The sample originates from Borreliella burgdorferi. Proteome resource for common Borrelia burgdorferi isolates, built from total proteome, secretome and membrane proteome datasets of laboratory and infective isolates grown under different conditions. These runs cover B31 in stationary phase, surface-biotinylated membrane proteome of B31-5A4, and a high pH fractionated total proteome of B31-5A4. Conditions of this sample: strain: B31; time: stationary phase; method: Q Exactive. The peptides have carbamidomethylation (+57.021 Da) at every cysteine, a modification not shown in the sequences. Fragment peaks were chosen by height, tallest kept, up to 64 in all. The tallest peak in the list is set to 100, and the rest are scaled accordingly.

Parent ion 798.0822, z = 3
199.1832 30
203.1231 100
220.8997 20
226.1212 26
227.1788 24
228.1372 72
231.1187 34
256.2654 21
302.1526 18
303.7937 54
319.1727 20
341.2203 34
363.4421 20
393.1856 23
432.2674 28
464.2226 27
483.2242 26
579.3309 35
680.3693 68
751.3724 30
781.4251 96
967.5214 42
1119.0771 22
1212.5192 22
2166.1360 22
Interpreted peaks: nothing assigned
Best match: not identified
Neutral mass: 2391.225 Da